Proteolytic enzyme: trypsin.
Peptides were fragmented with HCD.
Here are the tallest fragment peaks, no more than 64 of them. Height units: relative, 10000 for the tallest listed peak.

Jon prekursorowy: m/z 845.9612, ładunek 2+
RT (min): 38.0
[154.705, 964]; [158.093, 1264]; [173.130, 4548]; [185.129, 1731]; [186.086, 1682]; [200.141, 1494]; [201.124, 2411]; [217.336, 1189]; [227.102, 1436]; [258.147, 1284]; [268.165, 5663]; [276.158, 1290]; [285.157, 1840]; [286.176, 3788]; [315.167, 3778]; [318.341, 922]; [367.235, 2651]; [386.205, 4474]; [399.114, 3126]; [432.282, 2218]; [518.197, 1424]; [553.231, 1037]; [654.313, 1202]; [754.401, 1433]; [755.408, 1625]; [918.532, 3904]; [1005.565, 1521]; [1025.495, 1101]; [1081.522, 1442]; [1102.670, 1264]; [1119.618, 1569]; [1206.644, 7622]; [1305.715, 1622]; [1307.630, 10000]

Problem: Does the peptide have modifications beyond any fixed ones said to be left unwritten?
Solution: No.

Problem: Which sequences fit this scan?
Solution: SINAVSNSPFLEALTK (99%)

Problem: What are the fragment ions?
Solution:
a2	173.130
b2	201.124
AVS internal	258.147
ALT-H2O internal	268.165
NAV internal	285.157
ALT internal	286.176
b3	315.167
b4	386.205
y4	432.282
y8	918.532
y9	1005.565
y10	1119.618
y11	1206.644
y12	1305.715